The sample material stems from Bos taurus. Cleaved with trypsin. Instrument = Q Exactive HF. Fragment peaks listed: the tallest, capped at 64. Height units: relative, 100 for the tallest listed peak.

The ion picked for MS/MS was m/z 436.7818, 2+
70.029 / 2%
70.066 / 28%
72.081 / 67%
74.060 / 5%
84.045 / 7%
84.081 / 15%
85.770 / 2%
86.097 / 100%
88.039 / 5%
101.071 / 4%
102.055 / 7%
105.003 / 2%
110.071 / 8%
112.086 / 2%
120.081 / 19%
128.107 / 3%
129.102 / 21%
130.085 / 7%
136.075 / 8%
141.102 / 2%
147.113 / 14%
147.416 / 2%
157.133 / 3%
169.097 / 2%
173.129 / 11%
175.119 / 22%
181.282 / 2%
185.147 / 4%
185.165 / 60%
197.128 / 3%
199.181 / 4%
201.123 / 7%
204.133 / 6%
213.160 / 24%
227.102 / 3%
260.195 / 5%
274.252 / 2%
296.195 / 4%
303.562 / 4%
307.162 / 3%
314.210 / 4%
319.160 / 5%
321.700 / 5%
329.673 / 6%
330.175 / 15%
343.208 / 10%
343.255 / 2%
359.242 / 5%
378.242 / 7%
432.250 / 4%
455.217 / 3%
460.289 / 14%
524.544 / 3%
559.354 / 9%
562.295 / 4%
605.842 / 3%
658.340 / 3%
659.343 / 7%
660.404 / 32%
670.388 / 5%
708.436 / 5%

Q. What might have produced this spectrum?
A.
1) VLTVTAIR (firm, 98%)

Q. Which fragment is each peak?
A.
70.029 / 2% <unassigned>
70.066 / 28% <unassigned>
72.081 / 67% <immonium V>
74.060 / 5% <immonium T>
84.045 / 7% <unassigned>
84.081 / 15% <unassigned>
85.770 / 2% <unassigned>
86.097 / 100% <immonium L/I>
88.039 / 5% <unassigned>
101.071 / 4% <unassigned>
102.055 / 7% <unassigned>
105.003 / 2% <unassigned>
110.071 / 8% <unassigned>
112.086 / 2% <immonium R-17>
120.081 / 19% <unassigned>
128.107 / 3% <unassigned>
129.102 / 21% <unassigned>
130.085 / 7% <unassigned>
136.075 / 8% <unassigned>
141.102 / 2% <unassigned>
147.113 / 14% <unassigned>
147.416 / 2% <unassigned>
157.133 / 3% <unassigned>
169.097 / 2% <unassigned>
173.129 / 11% <internal TV-28>
175.119 / 22% <y1>
181.282 / 2% <unassigned>
185.147 / 4% <unassigned>
185.165 / 60% <a2>
197.128 / 3% <unassigned>
199.181 / 4% <unassigned>
201.123 / 7% <internal TV>
204.133 / 6% <unassigned>
213.160 / 24% <b2>
227.102 / 3% <unassigned>
260.195 / 5% <unassigned>
274.252 / 2% <unassigned>
296.195 / 4% <b3-18>
303.562 / 4% <unassigned>
307.162 / 3% <unassigned>
314.210 / 4% <b3>
319.160 / 5% <unassigned>
321.700 / 5% <y6-18^2>
329.673 / 6% <unassigned>
330.175 / 15% <unassigned>
343.208 / 10% <unassigned>
343.255 / 2% <unassigned>
359.242 / 5% <y3>
378.242 / 7% <y7-18^2>
432.250 / 4% <unassigned>
455.217 / 3% <unassigned>
460.289 / 14% <y4>
524.544 / 3% <unassigned>
559.354 / 9% <y5>
562.295 / 4% <unassigned>
605.842 / 3% <unassigned>
658.340 / 3% <unassigned>
659.343 / 7% <unassigned>
660.404 / 32% <y6>
670.388 / 5% <unassigned>
708.436 / 5% <unassigned>

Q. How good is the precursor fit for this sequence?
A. The error is -0.1 ppm relative to the theoretical m/z of 436.7818.

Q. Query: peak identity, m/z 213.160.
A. m/z 213.160 corresponds to b2, i.e. the first 2 residues (VL), charge 1+.

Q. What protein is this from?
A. Trifunctional purine biosynthetic protein adenosine-3 (GART, Q59A32), residues 386 to 393.

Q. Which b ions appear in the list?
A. b2 and b3.